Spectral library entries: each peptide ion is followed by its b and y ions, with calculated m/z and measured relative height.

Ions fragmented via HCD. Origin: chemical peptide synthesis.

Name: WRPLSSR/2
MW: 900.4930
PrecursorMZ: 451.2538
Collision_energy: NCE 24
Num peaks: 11
175.119 16 y1
262.151 2 y2
280.164 4 y5²⁺
343.188 39 b2
349.183 1 y3
358.214 5 y6²⁺
462.267 1 y4
553.325 6 b4
559.320 100 y5
640.357 4 b5
727.389 11 b6

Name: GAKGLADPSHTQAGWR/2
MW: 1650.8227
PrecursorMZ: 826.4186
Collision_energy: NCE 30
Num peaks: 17
175.119 3 y1
257.161 2 b3
314.182 3 b4
427.266 12 b5
489.257 3 y4
498.303 12 b6
520.257 3 y9²⁺
613.330 38 b7
698.342 9 y13²⁺
718.363 3 y6
762.389 15 y14²⁺
855.422 4 y7
1039.507 100 y9
1154.534 20 y10
1225.571 16 y11
1338.655 3 y12
1395.676 5 y13

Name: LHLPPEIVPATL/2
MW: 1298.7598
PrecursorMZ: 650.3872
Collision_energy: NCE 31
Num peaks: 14
132.102 7 y1
233.150 41 y2
251.150 18 b2
304.187 3 y3
364.234 19 b3
400.737 4 b7²⁺
401.239 97 y4
450.271 6 b8²⁺
498.797 5 b9²⁺
500.308 6 y5
687.382 9 b6
800.466 31 b7
899.535 100 b8
1067.625 11 b10

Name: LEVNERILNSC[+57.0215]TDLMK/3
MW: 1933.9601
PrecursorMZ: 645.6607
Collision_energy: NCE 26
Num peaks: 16
147.113 4 y1
243.134 38 b2
342.202 3 b3
391.237 2 y3
427.740 2 b7²⁺
484.712 1 y8²⁺
607.312 3 y5
675.847 2 y11²⁺
740.368 6 y12²⁺
767.343 3 y6
797.390 33 y13²⁺
846.924 100 y14²⁺
854.375 4 y7
911.445 29 y15²⁺
967.557 2 b8
968.418 8 y8

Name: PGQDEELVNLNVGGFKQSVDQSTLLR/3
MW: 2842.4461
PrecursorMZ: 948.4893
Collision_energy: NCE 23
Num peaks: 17
283.140 50 b3
398.167 100 b4
527.210 25 b5
656.252 25 b6
717.425 50 y6
768.412 50 y14²⁺
769.336 50 b7
868.405 50 b8
874.968 50 y16²⁺
931.521 50 y8
988.532 100 y18²⁺
1018.553 25 y9
1038.066 75 y19²⁺
1094.608 50 y20²⁺
1159.129 50 y21²⁺
1223.651 50 y22²⁺
1281.164 25 y23²⁺

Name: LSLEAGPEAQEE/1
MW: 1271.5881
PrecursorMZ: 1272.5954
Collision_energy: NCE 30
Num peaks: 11
148.060 7 y1
277.103 11 y2
405.162 13 y3
443.250 9 b4
476.199 12 y4
571.309 10 b6
702.294 100 y6
759.316 55 y7
797.404 10 b8
830.353 19 y8
868.441 16 b9

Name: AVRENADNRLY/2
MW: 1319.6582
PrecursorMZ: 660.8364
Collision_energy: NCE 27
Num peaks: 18
171.113 5 b2
182.081 4 y1
295.165 4 y2
327.214 6 b3
451.266 1 y3
456.257 2 b4
513.757 32 b9²⁺
565.309 100 y4
570.299 18 b5
575.784 3 y9²⁺
625.318 1 y10²⁺
641.337 3 b6
680.336 4 y5
751.373 4 y6
756.363 88 b7
865.416 6 y7
870.406 3 b8
994.459 8 y8

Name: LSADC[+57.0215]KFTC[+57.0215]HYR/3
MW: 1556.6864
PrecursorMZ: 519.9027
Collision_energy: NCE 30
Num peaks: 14
175.119 8 y1
201.123 15 b2
338.182 7 y2
442.198 2 y6²⁺
475.241 7 y3
506.245 6 y7²⁺
586.260 42 y8²⁺
635.272 13 y4
643.774 24 y9²⁺
679.292 50 y10²⁺
722.808 100 y11²⁺
736.320 22 y5
883.388 31 y6
1011.483 7 y7

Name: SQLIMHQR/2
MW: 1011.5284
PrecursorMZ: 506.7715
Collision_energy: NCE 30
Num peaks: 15
175.119 9 y1
216.098 99 b2
286.142 5 y4²⁺
303.178 12 y2
329.182 48 b3
342.684 6 y5²⁺
399.226 24 y6²⁺
440.236 32 y3
442.266 7 b4
463.255 4 y7²⁺
571.277 79 y4
573.307 2 b5
684.361 85 y5
710.365 2 b6
797.445 100 y6

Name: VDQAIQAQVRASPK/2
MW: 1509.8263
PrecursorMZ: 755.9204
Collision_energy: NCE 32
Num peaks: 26
147.113 7 y1
215.103 9 b2
244.166 39 y2
331.198 8 y3
343.161 39 b3
402.235 4 y4
414.198 55 b4
492.783 4 y9²⁺
527.282 14 b5
549.325 11 y10²⁺
555.307 1 b10²⁺
558.336 18 y5
584.844 11 y11²⁺
648.873 36 y12²⁺
655.341 4 b6
657.404 16 y6
706.386 20 y13²⁺
726.378 2 b7
785.463 25 y7
856.500 59 y8
984.559 100 y9
1097.643 44 y10
1109.606 5 b10
1168.680 26 y11
1180.643 4 b11
1267.675 24 b12

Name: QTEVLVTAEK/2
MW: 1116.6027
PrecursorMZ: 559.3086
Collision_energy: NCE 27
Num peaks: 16
147.113 14 y1
230.114 16 b2
276.155 9 y2
330.700 2 y6²⁺
347.193 13 y3
359.156 5 b3
380.234 2 y7²⁺
448.240 64 y4
458.225 3 b4
547.309 75 y5
571.309 1 b5
660.393 100 y6
670.377 1 b6
759.461 32 y7
888.504 38 y8
989.551 14 y9